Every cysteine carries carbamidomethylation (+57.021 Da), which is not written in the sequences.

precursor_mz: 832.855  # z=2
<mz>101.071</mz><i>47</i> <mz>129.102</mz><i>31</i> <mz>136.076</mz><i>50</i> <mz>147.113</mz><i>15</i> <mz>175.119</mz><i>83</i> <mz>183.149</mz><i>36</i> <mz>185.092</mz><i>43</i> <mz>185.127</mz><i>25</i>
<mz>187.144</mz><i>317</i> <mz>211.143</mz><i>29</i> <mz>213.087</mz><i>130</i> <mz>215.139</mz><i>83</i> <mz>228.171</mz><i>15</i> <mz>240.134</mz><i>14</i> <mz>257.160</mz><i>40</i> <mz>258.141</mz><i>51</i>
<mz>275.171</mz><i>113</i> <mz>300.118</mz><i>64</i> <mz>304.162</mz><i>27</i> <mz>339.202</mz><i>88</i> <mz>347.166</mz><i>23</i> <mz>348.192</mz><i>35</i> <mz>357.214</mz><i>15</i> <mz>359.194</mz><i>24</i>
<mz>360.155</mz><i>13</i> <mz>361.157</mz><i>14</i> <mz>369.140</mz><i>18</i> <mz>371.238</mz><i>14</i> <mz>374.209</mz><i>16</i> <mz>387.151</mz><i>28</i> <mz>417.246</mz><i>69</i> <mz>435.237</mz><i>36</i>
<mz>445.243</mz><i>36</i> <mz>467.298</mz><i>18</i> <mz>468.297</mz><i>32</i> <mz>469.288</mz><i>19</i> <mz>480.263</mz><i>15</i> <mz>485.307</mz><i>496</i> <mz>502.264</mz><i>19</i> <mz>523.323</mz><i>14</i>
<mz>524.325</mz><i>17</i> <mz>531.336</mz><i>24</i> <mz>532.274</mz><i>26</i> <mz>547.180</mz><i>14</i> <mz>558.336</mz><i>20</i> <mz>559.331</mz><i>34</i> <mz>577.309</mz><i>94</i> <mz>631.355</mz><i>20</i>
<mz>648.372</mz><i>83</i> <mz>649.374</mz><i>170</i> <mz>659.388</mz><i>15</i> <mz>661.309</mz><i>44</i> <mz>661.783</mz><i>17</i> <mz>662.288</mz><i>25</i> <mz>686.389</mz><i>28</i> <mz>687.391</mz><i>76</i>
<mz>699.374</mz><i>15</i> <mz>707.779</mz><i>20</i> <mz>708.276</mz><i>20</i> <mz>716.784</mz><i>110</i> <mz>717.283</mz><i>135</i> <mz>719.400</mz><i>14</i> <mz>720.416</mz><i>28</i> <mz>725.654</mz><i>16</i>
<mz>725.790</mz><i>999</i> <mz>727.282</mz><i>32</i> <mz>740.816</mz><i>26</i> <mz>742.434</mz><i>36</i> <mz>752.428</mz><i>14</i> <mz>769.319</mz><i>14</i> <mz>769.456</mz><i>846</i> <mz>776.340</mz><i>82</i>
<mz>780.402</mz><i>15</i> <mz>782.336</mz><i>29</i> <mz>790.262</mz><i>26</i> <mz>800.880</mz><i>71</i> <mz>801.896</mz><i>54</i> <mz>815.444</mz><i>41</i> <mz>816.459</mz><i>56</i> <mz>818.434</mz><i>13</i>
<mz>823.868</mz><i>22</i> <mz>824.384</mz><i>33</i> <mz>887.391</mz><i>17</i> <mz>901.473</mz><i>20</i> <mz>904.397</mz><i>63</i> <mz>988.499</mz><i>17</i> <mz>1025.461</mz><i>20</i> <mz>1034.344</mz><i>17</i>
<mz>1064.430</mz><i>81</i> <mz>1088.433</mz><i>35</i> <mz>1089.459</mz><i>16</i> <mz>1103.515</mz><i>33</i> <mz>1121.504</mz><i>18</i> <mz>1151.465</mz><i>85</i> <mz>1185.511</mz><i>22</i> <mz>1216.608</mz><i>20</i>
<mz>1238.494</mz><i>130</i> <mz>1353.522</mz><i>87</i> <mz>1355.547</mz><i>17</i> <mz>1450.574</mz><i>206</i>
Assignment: TLPDSSCQDEDLER
Conf.: 0.99
Modifications: only the fixed ones; Observed mass: 1663.695 Da
Fragment matches: immonium Q (101.071); y1 (175.119); internal-LP-CO (183.149); internal-PD-CO (185.092); a2 (187.144); internal-LP (211.143); internal-PD (213.087); b2 (215.139); internal-PDS (300.118); y2 (304.162); internal-PDSS (387.151); y3 (417.246); y4 (532.274); internal-PDSSC (547.180); y5 (661.309); y12-H2O²⁺ (716.784); y12-NH3²⁺ (717.283); y12²⁺ (725.790); y6 (776.340); y13²⁺ (782.336); y7 (904.397); y8 (1064.430); y9 (1151.465); y10 (1238.494); y11 (1353.522); y12 (1450.574)

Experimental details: Digest: trypsin. Instrument used: Orbitrap Exploris 480. Fragmentation used: HCD.